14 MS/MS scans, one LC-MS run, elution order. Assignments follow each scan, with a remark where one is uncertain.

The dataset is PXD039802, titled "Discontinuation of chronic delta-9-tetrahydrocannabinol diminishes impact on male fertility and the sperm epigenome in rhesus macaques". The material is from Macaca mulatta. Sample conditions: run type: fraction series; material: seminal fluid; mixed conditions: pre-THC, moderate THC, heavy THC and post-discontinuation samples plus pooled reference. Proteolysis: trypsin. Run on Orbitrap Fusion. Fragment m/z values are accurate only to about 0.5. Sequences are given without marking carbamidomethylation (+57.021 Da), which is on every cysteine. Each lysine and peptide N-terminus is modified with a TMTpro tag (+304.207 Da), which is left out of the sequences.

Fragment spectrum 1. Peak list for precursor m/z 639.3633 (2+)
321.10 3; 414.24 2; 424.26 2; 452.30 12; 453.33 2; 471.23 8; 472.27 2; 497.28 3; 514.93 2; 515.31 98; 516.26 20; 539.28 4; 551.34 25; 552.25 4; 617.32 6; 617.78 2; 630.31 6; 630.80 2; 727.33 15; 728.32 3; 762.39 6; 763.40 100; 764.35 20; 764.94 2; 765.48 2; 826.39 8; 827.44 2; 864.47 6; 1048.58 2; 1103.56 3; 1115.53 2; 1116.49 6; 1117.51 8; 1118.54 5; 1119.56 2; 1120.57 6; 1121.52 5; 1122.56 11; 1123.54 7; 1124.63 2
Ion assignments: 424.26 is a_1+, 452.30 is b_1+, 453.33 is b_1+ iso1, 497.28 is y_5-H2O+, 515.31 is y_5+, 516.26 is y_5+ iso1, 551.34 is b_2+, 552.25 is b_2+ iso1, 727.33 is y_7+, 728.32 is y_7+ iso1, 763.40 is b_4+, 764.35 is b_4+ iso1, 826.39 is y_8+, 827.44 is y_8+ iso1, 864.47 is b_5+, 1103.56 is b_8+
Proposed sequence: FVPDTPAAR (confidence 99%)

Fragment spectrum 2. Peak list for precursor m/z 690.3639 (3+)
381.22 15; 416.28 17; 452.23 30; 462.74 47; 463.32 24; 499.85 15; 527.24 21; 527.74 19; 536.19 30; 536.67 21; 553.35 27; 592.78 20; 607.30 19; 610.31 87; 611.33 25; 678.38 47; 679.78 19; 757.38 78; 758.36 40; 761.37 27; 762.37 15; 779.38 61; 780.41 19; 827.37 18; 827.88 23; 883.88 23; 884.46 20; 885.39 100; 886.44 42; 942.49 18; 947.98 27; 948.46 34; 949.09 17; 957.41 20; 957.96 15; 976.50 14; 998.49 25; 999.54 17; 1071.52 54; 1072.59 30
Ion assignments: 416.28 is y_3+, 499.85 is y_8++, 527.24 is b_7-H2O++, 536.19 is b_7++ or y_4-NH3+, 553.35 is y_4+, 592.78 is b_8++, 607.30 is b_3+, 610.31 is y_5+, 611.33 is y_5+ iso1, 678.38 is b_4+, 757.38 is y_6+, 758.36 is y_6+ iso1, 761.37 is b_5-H2O+, 779.38 is b_5+, 780.41 is b_5+ iso1, 827.88 is b_12++, 883.88 is b_13++, 885.39 is y_7+, 886.44 is y_7+ iso1, 942.49 is b_6+, 948.46 is b_14++, 998.49 is y_8+, 999.54 is y_8+ iso1, 1071.52 is b_7+, 1072.59 is b_7+ iso1
Proposed sequence: SSQATYEIQFGHLQR (confidence 99%)

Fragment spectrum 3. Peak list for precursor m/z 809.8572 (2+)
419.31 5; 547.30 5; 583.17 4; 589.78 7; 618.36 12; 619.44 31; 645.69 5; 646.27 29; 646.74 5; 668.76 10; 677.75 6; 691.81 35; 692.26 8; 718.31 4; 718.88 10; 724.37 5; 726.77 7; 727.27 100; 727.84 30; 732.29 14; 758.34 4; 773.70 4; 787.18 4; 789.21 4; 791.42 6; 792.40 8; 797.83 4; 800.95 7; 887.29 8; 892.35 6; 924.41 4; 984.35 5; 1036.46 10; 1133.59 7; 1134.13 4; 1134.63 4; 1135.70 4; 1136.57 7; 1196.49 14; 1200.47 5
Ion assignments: 419.31 is b_1+, 547.30 is b_2+, 583.17 is y_4+, 727.27 is y_6+, 732.29 is b_4+, 800.95 is p-H2O++, 887.29 is y_7+, 892.35 is b_5+, 1036.46 is b_7+, 1196.49 is b_8+, 1200.47 is y_10+
Proposed sequence: NQGQCGSCWAF (confidence 99%)

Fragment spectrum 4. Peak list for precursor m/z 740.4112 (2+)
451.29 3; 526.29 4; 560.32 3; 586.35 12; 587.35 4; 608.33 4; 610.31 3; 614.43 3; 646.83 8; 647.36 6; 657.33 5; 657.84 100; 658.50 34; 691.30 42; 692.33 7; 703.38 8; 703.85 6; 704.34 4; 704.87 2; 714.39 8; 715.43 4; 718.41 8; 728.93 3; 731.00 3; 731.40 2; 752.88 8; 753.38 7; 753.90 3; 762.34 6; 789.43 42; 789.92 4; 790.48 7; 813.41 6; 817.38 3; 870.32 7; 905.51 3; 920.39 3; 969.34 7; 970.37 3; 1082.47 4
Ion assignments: 560.32 is b_3+, 647.36 is b_4+, 691.30 is y_6+, 692.33 is y_6+ iso1, 718.41 is b_5+, 731.40 is p-H2O++, 762.34 is y_7+, 789.43 is b_6+, 920.39 is y_9+
Proposed sequence: ALASAAPSQNVF (confidence 75%)

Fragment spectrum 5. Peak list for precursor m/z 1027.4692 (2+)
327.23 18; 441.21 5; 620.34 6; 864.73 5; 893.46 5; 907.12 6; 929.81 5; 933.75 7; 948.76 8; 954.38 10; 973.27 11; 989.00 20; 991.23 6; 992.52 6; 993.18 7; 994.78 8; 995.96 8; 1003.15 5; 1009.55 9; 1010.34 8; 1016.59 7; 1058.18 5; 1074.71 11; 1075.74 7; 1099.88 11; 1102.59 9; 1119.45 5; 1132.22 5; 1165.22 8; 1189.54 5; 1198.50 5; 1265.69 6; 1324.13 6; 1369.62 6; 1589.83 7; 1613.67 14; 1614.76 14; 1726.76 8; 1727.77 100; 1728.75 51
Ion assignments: 327.23 is y_3+, 441.21 is y_4+, 893.46 is b_5+, 1369.62 is b_9+, 1589.83 is y_14+, 1613.67 is b_11+, 1614.76 is b_11+ iso1, 1727.77 is b_12+, 1728.75 is b_12+ iso1
Proposed sequence: CPPAYGQCMMLNPPN (confidence 90%)

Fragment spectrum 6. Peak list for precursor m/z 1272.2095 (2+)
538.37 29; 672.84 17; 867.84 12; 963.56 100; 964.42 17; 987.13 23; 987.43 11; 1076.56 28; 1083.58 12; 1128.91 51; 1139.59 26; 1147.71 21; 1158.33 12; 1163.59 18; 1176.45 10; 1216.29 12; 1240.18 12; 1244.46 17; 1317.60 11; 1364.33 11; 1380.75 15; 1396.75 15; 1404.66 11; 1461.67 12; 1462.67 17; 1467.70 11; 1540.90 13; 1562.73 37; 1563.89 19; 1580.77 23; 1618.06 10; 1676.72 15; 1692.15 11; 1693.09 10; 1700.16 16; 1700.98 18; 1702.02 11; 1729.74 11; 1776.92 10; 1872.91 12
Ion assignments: 538.37 is y_2+, 963.56 is y_6-NH3+, 964.42 is y_6-NH3+ iso1, 1147.71 is b_8+, 1163.59 is y_8-NH3+, 1396.75 is y_10+, 1462.67 is b_11+, 1676.72 is b_13+, 1872.91 is b_15-H2O+
Proposed sequence: TSQ[Deamidated]IQGQVSEVTLTLDSK (confidence 20%) or TSQIQ[Deamidated]GQVSEVTLTLDSK (confidence 20%) or TSQIQGQ[Deamidated]VSEVTLTLDSK (confidence 15%)
Positional isomers that this scan does not fully resolve.

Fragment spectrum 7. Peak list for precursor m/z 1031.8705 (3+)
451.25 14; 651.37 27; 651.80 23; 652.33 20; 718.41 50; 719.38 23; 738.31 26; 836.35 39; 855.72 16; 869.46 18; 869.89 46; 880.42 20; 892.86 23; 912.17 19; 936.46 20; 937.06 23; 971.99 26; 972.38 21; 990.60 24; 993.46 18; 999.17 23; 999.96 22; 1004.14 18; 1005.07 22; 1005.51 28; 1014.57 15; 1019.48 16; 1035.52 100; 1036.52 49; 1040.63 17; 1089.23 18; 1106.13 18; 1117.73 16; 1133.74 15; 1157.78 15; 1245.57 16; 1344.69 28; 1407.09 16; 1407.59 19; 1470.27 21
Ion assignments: 651.37 is b_10++, 738.31 is y_8+, 836.35 is b_13++, 880.42 is b_14++, 936.46 is b_15++, 971.99 is b_16++, 990.60 is a_7+, 1035.52 is y_11+, 1036.52 is y_11+ iso1
Proposed sequence: CAAASRPPADIAWSLADPAEAAVPAGPR via the M+1 peak (confidence 90%)

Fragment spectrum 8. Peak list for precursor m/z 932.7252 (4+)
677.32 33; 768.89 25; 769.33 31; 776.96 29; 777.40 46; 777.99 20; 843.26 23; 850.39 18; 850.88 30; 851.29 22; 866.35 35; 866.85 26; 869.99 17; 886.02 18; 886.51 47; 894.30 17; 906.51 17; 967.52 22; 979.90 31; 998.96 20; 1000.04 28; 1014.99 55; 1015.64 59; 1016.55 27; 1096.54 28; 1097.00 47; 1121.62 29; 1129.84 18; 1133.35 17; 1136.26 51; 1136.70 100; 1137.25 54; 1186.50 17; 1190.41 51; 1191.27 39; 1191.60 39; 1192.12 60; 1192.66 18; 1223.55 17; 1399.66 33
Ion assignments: 677.32 is b_4+ or y_16+++, 768.89 is b_11++, 777.40 is y_7+, 850.39 is b_12++, 869.99 is y_20+++, 886.02 is b_13++, 979.90 is y_15++, 998.96 is b_15++, 1014.99 is y_16++, 1097.00 is y_17++, 1121.62 is b_8+, 1136.26 is b_26+++, 1399.66 is b_10+
Proposed sequence: SVSVVETDYDHYALLYSQGSKGPGEDFR (confidence 90%)

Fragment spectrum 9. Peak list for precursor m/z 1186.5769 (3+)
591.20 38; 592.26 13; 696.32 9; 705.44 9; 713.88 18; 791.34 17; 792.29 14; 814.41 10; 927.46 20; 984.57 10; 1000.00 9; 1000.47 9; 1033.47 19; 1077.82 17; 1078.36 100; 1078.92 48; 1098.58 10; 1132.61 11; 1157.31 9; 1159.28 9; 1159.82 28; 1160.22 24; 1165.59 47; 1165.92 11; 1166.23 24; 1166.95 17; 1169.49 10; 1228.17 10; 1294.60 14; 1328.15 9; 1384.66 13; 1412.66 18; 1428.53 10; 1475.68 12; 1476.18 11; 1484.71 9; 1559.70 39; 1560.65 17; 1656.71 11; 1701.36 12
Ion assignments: 591.20 is y_5+, 592.26 is y_5+ iso1, 713.88 is y_13++, 791.34 is y_7+, 1000.00 is y_18++ or b_15-H2O++, 1166.95 is y_21++, 1384.66 is a_10+ or b_22++, 1412.66 is b_10+, 1475.68 is b_24-NH3++ or b_24-H2O++, 1484.71 is b_24++, 1559.70 is b_11+, 1560.65 is b_11+ iso1, 1656.71 is b_12+
Proposed sequence: LTGYETQEGEFPM[Oxidation]VNN[Deamidated]GHTVQISLPSTMR (confidence 40%) or LTGYETQEGEFPM[Oxidation]VNNGHTVQ[Deamidated]ISLPSTMR (confidence 35%)
Positional isomers that this scan does not fully resolve.

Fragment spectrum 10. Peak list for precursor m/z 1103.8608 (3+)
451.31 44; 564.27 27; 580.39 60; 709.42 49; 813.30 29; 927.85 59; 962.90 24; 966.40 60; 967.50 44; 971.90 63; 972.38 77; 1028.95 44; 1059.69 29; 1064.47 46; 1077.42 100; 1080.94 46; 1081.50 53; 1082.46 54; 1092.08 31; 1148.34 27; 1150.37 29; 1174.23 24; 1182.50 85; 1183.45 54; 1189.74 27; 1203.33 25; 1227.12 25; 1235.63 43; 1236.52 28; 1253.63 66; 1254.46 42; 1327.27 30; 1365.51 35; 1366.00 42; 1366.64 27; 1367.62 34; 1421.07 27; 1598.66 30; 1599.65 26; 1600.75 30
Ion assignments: 451.31 is y_1+, 564.27 is b_2+, 580.39 is y_2+, 709.42 is y_3+, 927.85 is b_13-H2O++, 966.40 is b_5+ or y_5+, 972.38 is b_14++, 1028.95 is b_15++, 1064.47 is b_16++, 1081.50 is y_6+, 1182.50 is y_7+, 1183.45 is y_7+ iso1, 1235.63 is y_8-H2O+, 1253.63 is y_8+, 1254.46 is y_8+ iso1, 1366.00 is b_21++, 1366.64 is y_9+, 1421.07 is b_22-H2O++
Proposed sequence: CVWDTGSSQ[Deamidated]CISWALATDEQEEK (confidence 40%) or CVWDTGSSQCISWALATDEQEEK via the M+1 peak (confidence 40%)
The 1 Da shift has two readings: isotope or deamidation.

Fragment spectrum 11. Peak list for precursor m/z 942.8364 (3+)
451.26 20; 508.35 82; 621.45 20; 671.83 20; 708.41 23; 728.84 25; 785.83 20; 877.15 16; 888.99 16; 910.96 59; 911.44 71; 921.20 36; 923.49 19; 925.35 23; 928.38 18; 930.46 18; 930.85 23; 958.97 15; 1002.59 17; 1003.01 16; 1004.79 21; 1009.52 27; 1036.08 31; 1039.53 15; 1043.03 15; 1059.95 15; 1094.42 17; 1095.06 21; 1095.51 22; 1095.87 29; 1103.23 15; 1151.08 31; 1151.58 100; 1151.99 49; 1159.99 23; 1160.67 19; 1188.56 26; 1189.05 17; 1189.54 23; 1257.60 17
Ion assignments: 451.26 is y_1+, 508.35 is y_2+, 621.45 is y_3+, 708.41 is y_4+, 728.84 is b_10++, 785.83 is b_11++, 958.97 is b_14++, 1009.52 is b_15++, 1039.53 is y_7+, 1059.95 is b_16++, 1151.08 is b_18-H2O++, 1159.99 is b_18++, 1189.05 is b_19++, 1257.60 is y_9+
Proposed sequence: MVN[Deamidated]GQEELHIISMETTSIGK (confidence 65%) or MVNGQ[Deamidated]EELHIISMETTSIGK (confidence 5%)
Positional isomers that this scan does not fully resolve.

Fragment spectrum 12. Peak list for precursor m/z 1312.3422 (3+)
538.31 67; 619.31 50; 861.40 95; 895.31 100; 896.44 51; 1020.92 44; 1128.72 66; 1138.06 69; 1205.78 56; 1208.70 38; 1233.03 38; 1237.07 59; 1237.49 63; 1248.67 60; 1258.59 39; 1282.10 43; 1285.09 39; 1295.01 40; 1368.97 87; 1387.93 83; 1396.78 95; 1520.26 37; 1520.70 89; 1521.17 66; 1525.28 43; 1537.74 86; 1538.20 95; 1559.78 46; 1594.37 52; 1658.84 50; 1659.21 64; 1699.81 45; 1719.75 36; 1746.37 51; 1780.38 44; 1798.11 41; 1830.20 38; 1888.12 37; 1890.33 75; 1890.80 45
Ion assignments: 538.31 is y_4+, 619.31 is b_3+, 861.40 is b_5+, 895.31 is y_7+, 896.44 is y_7+ iso1, 1237.07 is b_21++, 1285.09 is b_22++, 1396.78 is y_25++, 1520.70 is b_26++, 1537.74 is y_28++, 1780.38 is y_32++
Proposed sequence: AQDEIPALSVSRPQTGLSFLGPEPEDLEDLYSR via the M+1 peak (confidence 25%) or AQDEIPALSVSRPQ[Deamidated]TGLSFLGPEPEDLEDLYSR (confidence 5%)

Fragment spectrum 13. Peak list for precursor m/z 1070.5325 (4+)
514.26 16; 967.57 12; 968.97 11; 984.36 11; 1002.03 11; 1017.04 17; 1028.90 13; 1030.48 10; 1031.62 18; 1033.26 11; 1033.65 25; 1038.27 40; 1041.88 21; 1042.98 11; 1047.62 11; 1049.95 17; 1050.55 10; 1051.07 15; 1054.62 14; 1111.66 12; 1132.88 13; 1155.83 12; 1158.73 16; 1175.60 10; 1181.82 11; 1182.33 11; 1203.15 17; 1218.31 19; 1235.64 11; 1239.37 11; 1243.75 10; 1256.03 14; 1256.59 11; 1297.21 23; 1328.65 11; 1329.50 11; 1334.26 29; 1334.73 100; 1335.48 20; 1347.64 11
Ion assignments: none
Proposed sequence: no reliable match

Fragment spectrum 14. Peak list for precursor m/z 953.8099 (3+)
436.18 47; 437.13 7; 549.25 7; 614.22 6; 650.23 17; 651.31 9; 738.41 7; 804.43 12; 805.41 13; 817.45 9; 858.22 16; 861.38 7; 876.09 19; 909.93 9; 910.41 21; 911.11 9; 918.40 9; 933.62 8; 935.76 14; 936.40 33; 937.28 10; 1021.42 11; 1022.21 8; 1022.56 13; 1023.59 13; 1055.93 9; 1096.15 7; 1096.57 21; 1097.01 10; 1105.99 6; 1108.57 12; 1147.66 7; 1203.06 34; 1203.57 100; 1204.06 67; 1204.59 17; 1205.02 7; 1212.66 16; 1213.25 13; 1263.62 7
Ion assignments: 436.18 is y_3+, 437.13 is y_3+ iso1, 549.25 is y_4+, 650.23 is y_5+, 651.31 is y_5+ iso1, 876.09 is y_17++, 909.93 is b_15-H2O++, 1021.42 is b_6+, 1022.56 is y_9+, 1055.93 is b_18++, 1096.15 is b_19-H2O++, 1108.57 is b_7+, 1203.57 is b_21-H2O++
Proposed sequence: DIQMTQSPSSLSASVGDTVTITCR via the M+1 peak (confidence 60%) or DIQMTQ[Deamidated]SPSSLSASVGDTVTITCR (confidence 5%)
The 1 Da shift has two readings: isotope or deamidation.